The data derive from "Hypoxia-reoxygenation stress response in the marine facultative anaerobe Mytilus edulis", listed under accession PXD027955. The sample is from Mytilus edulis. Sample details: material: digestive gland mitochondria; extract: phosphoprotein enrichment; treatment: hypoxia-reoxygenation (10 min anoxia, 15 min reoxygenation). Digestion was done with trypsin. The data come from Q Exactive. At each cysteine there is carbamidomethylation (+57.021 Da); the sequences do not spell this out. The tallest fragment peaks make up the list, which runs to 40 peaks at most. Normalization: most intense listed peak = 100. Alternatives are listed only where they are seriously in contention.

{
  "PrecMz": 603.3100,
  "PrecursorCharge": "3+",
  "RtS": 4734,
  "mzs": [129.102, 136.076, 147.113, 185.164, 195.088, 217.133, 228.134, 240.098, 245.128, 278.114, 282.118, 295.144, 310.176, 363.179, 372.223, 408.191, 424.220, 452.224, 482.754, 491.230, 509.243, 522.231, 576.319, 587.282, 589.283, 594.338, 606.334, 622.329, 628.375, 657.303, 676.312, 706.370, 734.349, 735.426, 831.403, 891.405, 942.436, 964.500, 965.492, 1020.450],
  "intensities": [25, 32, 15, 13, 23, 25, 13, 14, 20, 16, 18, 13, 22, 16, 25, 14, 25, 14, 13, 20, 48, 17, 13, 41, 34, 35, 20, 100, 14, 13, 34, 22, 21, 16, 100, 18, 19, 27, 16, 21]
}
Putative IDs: {"GHSVAGIINQPFYNYK": "very strong, 99%"}
Modified residues: none; Molecular formula: C84H122N22O23; Calculated mass: 1806.9053 Da; Error: +1.6 ppm; Share of listed intensity explained: 68%; Organism: Mytilus edulis
Ions assigned: y1-H2O = 129.102, immonium Y = 136.076, y1 = 147.113, b2 = 195.088, int PF-CO = 217.133, int IN = 228.134, int PF = 245.128, int YN = 278.114, b3 = 282.118, y2 = 310.176, b4-H2O = 363.179, int PFY = 408.191, y3 = 424.220, b5 = 452.224, b6-H2O = 491.230, b6 = 509.243, int PFYN = 522.231, y4 = 587.282, a7 = 594.338, b7 = 622.329, y5 = 734.349, y6 = 831.403, y7-NH3 = 942.436